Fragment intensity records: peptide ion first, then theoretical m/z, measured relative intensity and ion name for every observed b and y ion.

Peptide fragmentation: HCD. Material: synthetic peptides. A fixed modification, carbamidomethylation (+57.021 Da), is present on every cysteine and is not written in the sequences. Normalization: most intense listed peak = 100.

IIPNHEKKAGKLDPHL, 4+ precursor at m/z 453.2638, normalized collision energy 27
132.102 2% y1
227.175 16% b2
269.161 6% y2
366.214 64% y3
458.261 2% y12³⁺
496.276 5% y13³⁺
528.627 100% y14³⁺
553.838 1% y10²⁺
566.321 7% y15³⁺
594.325 2% y5
618.359 2% y11²⁺
686.888 5% y12²⁺
743.910 2% y13²⁺

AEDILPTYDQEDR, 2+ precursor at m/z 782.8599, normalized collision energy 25
175.119 2% y1
201.087 3% b2
316.114 18% b3
429.198 27% b4
512.223 8% y8²⁺
542.282 12% b5
547.247 2% y4
568.765 5% y9²⁺
662.274 2% y5
825.337 2% y6
926.385 2% y7
1023.438 100% y8
1136.522 15% y9
1364.633 2% y11

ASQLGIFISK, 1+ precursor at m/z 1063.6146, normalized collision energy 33
234.145 75% y2
400.219 33% b4
457.241 91% b5
494.297 100% y4
570.325 77% b6
607.381 36% y5
664.403 31% y6
717.393 51% b7

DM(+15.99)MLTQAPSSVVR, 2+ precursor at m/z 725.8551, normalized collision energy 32
175.119 20% y1
263.070 100% b2
274.187 6% y2
373.256 2% y3
394.110 55% b3
460.288 2% y4
507.194 6% b4
547.320 2% y5
608.242 5% b5
644.373 76% y6
715.410 50% y7
807.338 3% b7
843.468 32% y8
944.516 73% y9
1057.600 24% y10
1188.641 15% y11

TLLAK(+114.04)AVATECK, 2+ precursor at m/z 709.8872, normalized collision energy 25
147.113 8% y1
215.139 46% b2
307.143 17% y2
328.223 29% b3
399.260 13% b4
436.186 11% y3
510.761 8% y8²⁺
537.234 30% y4
546.279 29% y9²⁺
602.821 100% y10²⁺
608.271 49% y5
641.398 23% b5
659.363 8% y11²⁺
707.339 32% y6
712.435 12% b6
778.376 70% y7
811.504 26% b7
882.541 16% b8
983.588 6% b9
1020.514 49% y8
1091.551 64% y9
1112.631 6% b10
1204.635 35% y10
1272.662 7% b11

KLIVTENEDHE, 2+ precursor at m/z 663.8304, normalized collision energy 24
148.060 5% y1
242.186 38% b2
285.119 36% y2
355.270 55% b3
400.146 18% y3
454.339 51% b4
529.189 4% y4
543.241 5% y9²⁺
555.386 14% b5
590.304 74% b10²⁺
643.232 21% y5
684.429 12% b6
772.274 23% y6
798.472 3% b7
873.322 81% y7
927.515 10% b8
972.391 95% y8
1042.542 28% b9
1085.475 100% y9
1198.559 47% y10

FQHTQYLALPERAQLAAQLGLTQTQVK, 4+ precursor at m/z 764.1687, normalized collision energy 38
147.113 45% y1
246.181 31% y2
276.134 17% b2
352.701 3% y6²⁺
374.240 21% y3
403.185 3% b6²⁺
413.193 56% b3
459.727 6% b7²⁺
475.287 67% y4
495.246 12% b8²⁺
514.241 25% b4
603.346 30% y5
642.299 29% b5
704.394 75% y6
727.392 3% b19³⁺
746.399 9% b20³⁺
778.404 9% b13²⁺
805.363 36% b6
817.478 23% y7
842.434 34% b14²⁺
874.499 100% y8
898.976 15% b15²⁺
918.447 23% b7
934.494 18% b16²⁺
970.013 8% b17²⁺
976.550 6% y18²⁺
987.583 25% y9
989.484 49% b8
1034.042 9% b18²⁺
1102.568 19% b9
1555.802 3% b13

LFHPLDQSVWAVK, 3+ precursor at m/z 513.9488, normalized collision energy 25
147.113 14% y1
159.113 5% y3²⁺
246.181 14% y2
252.152 7% y4²⁺
261.160 4% b2
301.687 8% y5²⁺
317.218 19% y3
345.203 3% y6²⁺
362.195 19% b6²⁺
398.219 29% b3
409.232 4% y7²⁺
426.224 22% b7²⁺
469.740 13% b8²⁺
503.298 100% y4
519.274 2% b9²⁺
571.814 12% y10²⁺
602.366 39% y5
608.355 10% b5
612.314 3% b10²⁺
640.343 10% y11²⁺
647.833 4% b11²⁺
689.398 62% y6
713.878 14% y12²⁺
723.382 29% b6
817.457 6% y7
851.441 16% b7
932.484 6% y8
938.473 21% b8
1037.542 6% b9
1142.620 7% y10

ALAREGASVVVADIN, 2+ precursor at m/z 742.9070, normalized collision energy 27
133.061 5% y1
185.128 4% b2
246.145 11% y2
361.172 4% y3
412.267 3% b4
428.238 30% b9²⁺
432.209 7% y4
477.772 92% b10²⁺
527.306 66% b11²⁺
531.277 6% y5
541.309 2% b5
562.825 21% b12²⁺
598.331 2% b6
620.338 42% b13²⁺
630.346 2% y6
669.368 8% b7
676.880 3% b14²⁺
756.400 9% b8
855.468 65% b9
954.537 100% b10
1053.605 53% b11
1124.642 20% b12
1239.669 64% b13